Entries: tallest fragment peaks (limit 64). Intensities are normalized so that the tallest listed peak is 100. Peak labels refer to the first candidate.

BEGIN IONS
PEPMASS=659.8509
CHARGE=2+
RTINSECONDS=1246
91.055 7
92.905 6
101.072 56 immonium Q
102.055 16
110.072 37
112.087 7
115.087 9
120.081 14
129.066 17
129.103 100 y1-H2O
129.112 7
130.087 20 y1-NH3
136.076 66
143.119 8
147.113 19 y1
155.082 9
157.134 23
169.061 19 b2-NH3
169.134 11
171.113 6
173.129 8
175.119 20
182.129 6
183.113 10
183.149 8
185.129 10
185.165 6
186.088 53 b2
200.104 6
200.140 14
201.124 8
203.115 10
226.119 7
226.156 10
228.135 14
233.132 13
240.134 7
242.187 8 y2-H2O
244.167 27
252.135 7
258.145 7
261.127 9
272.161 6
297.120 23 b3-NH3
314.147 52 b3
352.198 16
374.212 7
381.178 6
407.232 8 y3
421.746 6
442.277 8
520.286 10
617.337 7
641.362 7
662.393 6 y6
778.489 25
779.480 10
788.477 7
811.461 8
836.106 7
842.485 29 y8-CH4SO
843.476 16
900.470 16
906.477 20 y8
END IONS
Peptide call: GQQVPM[Oxidation]ALAM[Oxidation]LK (firm)
Mods: oxidation on M6 and oxidation on M10 | Molecular formula: C56H99N15O17S2 | Precursor mass error: +6.6 ppm | Intensity explained: 40% | Cleavages seen: 6 of 11 | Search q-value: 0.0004 | From protein: Large ribosomal subunit protein uL22 (rplV, A0A0K2G9U8) | Location: 27-38 | Neutral mass: 1317.687 Da | Order not shown by the fragments: G1-Q2, P5-M6, A7-A9, M10-L11

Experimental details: Species: Nitrospira moscoviensis. Recorded for this sample: strain: M-1; genome: NZ_CP011801.1; material: cells; medium: NOB mineral salts medium with nitrite; setting: membrane bioreactor, steady state; extract: membrane protein fraction (DDM solubilised). The enzyme used for digestion was trypsin. The mass spectrometer used for acquisition was Q Exactive.